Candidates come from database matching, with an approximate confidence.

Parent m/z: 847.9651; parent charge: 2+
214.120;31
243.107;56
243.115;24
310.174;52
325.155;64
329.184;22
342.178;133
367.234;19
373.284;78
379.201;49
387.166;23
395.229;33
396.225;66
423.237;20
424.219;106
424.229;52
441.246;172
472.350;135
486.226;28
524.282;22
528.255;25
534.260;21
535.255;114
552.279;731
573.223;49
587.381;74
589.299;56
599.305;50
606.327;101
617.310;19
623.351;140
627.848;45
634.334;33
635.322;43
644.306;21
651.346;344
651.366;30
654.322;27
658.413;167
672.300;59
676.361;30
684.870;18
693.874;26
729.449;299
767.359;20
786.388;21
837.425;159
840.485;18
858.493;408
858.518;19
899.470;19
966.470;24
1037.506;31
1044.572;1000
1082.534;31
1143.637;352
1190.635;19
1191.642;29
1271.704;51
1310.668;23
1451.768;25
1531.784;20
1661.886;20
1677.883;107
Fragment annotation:
mz,ion
373.284,y3
472.350,y4
587.381,y5
658.413,y6
729.449,y7
858.493,y8
1044.572,y9
1143.637,y10
1271.704,y11
310.174,b3
424.219,b4
552.279,b5
651.346,b6
837.425,b7
966.470,b8
1037.506,b9
840.485,y8-H2O
535.255,b5-NH3
1531.784,b14-NH3
396.225,a4
524.282,a5
623.351,a6
214.120,internal VN
243.107,internal NQ
342.178,internal VNQ
387.166,internal WEA
441.246,internal VVNQ
528.255,internal NQVW
Suggested sequence: [-17.0265]-QVVNQVWEAADVLIK
Estimated probability: 0.99
Also possible: none
Mods: cyclisation to pyroglutamate on the N-terminus
Molecular formula: C78H123N19O23
Backbone bonds with an ion: 10 of 14
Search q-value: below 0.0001
Protein: E3 ubiquitin-protein ligase HUWE1 (HUWE1, Q7Z6Z7)
Position in protein: 1483-1497
Taxon: Homo sapiens
Order taken from the database: Q1-V3, L13-K15

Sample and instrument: Biological source: Homo sapiens. Recorded for this sample: material: cerebral cortex; clinical group: chronic traumatic encephalopathy; extract: sarkosyl-insoluble fraction. The proteins were cleaved with trypsin. The instrument was timsTOF Pro.